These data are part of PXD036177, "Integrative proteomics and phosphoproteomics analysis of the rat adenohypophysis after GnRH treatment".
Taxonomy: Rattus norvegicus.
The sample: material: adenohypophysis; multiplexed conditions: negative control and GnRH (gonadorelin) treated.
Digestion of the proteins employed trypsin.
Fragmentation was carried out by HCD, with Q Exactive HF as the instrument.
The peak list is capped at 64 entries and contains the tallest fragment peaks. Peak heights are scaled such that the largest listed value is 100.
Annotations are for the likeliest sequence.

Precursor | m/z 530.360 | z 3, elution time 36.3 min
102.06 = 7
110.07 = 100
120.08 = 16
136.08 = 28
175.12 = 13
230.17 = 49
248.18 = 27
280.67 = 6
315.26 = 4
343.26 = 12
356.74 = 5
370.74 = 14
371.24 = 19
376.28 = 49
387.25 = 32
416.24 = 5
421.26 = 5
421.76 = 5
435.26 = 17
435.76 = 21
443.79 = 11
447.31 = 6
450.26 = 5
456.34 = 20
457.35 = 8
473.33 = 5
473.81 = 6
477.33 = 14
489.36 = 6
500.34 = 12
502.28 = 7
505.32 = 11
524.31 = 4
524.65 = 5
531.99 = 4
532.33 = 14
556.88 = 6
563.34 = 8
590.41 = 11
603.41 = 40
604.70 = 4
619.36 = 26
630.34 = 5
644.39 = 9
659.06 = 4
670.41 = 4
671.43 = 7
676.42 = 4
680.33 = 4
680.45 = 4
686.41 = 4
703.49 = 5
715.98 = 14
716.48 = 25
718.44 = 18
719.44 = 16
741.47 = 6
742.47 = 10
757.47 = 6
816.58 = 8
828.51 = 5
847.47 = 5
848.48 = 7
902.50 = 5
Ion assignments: 376.28 [y1]; 477.33 [y2]; 590.41 [y3]; 703.49 [y4]; 816.58 [y5]; 387.25 [b3 2+]; 443.79 [b4 2+]; 500.34 [b5 2+]; 556.88 [b6 2+]; 230.17 [tag ion]
Peptide call: [TMT6plex]-AK[TMT6plex]DLIITK[TMT6plex], 0.95
Modified residues: a TMT 6/10/11-plex tag on the N-terminus, a TMT 6/10/11-plex tag on K2 and a TMT 6/10/11-plex tag on K8
Molecular formula: C65[13C]12H136N13[15N]3O18
Share of listed intensity explained: 23%
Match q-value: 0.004